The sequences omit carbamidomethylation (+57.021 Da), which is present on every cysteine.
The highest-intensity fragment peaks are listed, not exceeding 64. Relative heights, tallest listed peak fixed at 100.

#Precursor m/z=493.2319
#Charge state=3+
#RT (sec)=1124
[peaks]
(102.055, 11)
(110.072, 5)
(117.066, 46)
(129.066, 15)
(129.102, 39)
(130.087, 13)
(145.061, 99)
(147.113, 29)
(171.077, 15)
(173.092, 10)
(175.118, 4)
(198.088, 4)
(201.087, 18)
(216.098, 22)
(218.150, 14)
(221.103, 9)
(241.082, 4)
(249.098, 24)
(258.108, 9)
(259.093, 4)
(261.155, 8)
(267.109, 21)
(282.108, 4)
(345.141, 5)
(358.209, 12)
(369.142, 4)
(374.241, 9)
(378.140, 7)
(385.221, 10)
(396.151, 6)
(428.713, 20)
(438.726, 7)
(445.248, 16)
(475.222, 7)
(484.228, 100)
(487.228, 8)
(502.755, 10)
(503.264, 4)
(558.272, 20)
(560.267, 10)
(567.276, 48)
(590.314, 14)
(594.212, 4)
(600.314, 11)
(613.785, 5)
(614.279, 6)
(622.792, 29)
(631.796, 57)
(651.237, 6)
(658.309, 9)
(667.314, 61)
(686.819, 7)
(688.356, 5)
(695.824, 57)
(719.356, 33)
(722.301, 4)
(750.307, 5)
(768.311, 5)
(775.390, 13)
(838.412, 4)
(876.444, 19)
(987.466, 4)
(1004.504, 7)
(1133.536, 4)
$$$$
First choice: SGAEEQTSKDSPNK - high
Molecular formula: C58H96N18O27
Calculated mass: 1476.6692 Da
Explained intensity: 66%
Bonds covered: 12 of 13
Source protein: Trans-Golgi network integral membrane protein 2 (TGOLN2, O43493)
Residues: 238-251
Species: Homo sapiens
Measured neutral mass: 1476.674 Da
Residues whose order the peaks leave open: D10-S11
Ion assignments: [(102.06, "imm E"), (117.07, "a2"), (129.07, "int(GA)"), (129.10, "y1-H2O"), (130.09, "y1-NH3"), (145.06, "b2"), (147.11, "y1"), (173.09, "int(AE-CO)"), (198.09, "b3-H2O"), (201.09, "int(AE)"), (216.10, "b3"), (241.08, "int(EE-H2O)"), (258.11, "int(EQ)"), (259.09, "int(EE)"), (261.16, "y2"), (345.14, "b4"), (358.21, "y3"), (438.73, "y8²⁺"), (487.23, "precursor-H2O³⁺"), (502.76, "y9²⁺"), (558.27, "y10-H2O²⁺"), (560.27, "y5"), (567.28, "y10²⁺"), (622.79, "y11-H2O²⁺"), (631.80, "y11²⁺"), (658.31, "y12-H2O²⁺"), (667.31, "y12²⁺"), (686.82, "y13-H2O²⁺"), (688.36, "y6"), (695.82, "y13²⁺"), (775.39, "y7"), (876.44, "y8"), (987.47, "y9-NH3"), (1004.50, "y9"), (1133.54, "y10")]

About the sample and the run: Sampled organism(s): Homo sapiens. Experimental condition: material: glioblastoma cell line cells. Fragmented by HCD.